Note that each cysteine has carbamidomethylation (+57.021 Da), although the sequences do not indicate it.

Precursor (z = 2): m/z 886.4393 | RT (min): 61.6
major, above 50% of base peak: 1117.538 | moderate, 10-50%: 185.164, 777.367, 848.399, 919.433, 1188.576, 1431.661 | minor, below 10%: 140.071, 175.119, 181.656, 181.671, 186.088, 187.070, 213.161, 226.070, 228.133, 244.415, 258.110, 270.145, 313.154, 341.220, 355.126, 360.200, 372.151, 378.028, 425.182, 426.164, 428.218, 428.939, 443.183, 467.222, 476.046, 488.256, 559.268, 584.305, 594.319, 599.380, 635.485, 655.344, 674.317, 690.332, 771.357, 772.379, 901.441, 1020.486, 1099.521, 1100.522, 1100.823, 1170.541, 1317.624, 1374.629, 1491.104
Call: LVQGGEAPTAASW(ox)GAANR
Chance of being right: 0.90
Competing matches: none
Modifications: oxidation on W13; Calculated mass: 1770.8649 Da; Precursor mass error: -0.5 ppm; Bonds covered: 14 of 17; Protein: Glutamine synthetase (glnA2, P9WN37); Organism: Mycobacterium tuberculosis; Neutral mass: 1770.864 Da; Order not fixed by the main ion series: L1-V2, G14-A15, A16-N17
Matched peaks: 1117.538 is y11; 1188.576 is y12; 1431.661 is y15; 777.367 is y7; 185.164 is a2; 848.399 is y8; 919.433 is y9; 1100.522 is y11-NH3; 771.357 is y16-H2O(2+); 488.256 is y5; 372.151 is internal-QGGE; 360.200 is y3; 559.268 is y11(2+); 1020.486 is y10; 901.441 is y9-H2O; 341.220 is b3; 175.119 is y1; 1374.629 is y14; 213.161 is b2; 1317.624 is y13; 655.344 is b7; 690.332 is y6; 1099.521 is y11-H2O; 270.145 is internal-APT; 258.110 is internal-GEA; 228.133 is internal-VQ; 584.305 is b6; 186.088 is internal-QG; 187.070 is internal-GE

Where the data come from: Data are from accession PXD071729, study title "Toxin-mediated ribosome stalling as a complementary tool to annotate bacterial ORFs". The biological material was derived from Mycobacterium tuberculosis H37Rv. Digestion of the proteins employed trypsin. Spectra from Orbitrap Eclipse.